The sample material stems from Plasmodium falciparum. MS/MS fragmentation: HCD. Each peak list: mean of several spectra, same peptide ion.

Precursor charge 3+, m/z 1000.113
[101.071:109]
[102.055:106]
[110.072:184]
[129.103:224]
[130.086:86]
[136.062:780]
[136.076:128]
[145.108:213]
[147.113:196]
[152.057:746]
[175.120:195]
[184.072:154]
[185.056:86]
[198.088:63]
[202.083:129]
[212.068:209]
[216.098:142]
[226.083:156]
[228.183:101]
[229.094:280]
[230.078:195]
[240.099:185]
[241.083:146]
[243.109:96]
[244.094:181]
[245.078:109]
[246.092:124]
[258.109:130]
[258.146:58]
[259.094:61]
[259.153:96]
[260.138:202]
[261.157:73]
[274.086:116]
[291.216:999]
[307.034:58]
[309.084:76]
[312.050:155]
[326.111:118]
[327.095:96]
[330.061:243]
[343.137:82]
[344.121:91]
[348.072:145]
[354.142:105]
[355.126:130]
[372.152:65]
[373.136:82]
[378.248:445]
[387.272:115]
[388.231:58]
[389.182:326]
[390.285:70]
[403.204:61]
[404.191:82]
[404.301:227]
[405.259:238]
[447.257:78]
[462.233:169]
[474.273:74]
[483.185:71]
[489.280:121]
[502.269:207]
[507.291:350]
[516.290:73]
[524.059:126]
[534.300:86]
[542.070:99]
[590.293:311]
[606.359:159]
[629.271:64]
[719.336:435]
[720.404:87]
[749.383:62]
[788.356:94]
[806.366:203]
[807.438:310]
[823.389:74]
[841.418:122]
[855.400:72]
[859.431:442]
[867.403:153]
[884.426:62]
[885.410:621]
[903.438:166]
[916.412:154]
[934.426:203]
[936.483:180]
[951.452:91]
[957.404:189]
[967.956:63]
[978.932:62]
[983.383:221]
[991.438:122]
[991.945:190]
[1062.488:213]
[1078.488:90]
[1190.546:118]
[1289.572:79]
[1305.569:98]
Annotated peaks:
y1 +K(+144.10)	291.216
y2 +S	378.248
y3 +E	507.291
y4 +V	606.359
y5 +N	720.404
y6 +S	807.438
y7 +E	936.483
b3 +(+144.10)-TSE	462.233
b4 +Q	590.293
b5 +E	719.336
b6 +S	806.366
b7 +Q	934.426
b8 +Q	1062.488
b9 +Q	1190.546
b10 +D	1305.569
y3-H2O	489.280
b6-H2O	788.356
b7-H2O	916.412
QDE-H2O internal	355.126
QQD internal	372.152
QDE internal	373.136
Imm-Q	101.071
Imm-E	102.055
whole tag	145.108
Putative peptide: (+144.10)-TSEQESQQQDEQEENQESNVESK(+144.10), 99%
PTMs: an iTRAQ 4-plex tag on the N-terminus and an iTRAQ 4-plex tag on K23 | Chemical formula: C112[13C]6H188N34[15N]2O55 | Explained intensity: 31% | Residues the ladder does not order: T1-E3, E11-Q16